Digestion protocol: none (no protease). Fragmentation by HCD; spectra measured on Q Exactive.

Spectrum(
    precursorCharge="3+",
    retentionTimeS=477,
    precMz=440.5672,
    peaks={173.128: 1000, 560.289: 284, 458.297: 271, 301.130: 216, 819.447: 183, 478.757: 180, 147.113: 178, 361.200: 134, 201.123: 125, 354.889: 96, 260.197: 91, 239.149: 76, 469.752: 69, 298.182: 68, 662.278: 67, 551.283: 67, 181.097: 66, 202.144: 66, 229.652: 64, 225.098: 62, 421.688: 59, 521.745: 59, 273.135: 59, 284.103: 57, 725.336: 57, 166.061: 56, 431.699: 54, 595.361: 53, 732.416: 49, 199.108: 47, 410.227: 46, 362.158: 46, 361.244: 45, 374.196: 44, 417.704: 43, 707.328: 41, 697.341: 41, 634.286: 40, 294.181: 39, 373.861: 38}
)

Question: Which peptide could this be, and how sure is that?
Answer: SIYHSHHPTLK (0.99)

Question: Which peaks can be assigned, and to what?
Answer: 147.11 is y1+ | 173.13 is a2+ | 181.10 is internal PT-H2O | 199.11 is internal PT | 201.12 is b2+ | 225.10 is internal HS | 229.65 is y4++ | 260.20 is y2+ | 273.14 is internal YH-CO | 298.18 is y5++ | 301.13 is internal YH | 361.24 is y3+ | 362.16 is internal HSH | 373.86 is y9+++ | 374.20 is y9+++ M+1 | 410.23 is y7++ | 431.70 is b7++ | 458.30 is y4+ | 469.75 is y8-H2O++ | 478.76 is y8++ | 521.75 is b9-H2O++ | 551.28 is y9-H2O++ | 560.29 is y9++ | 595.36 is y5+ | 697.34 is a6+ | 707.33 is b6-H2O+ | 725.34 is b6+ | 732.42 is y6+ | 819.45 is y7+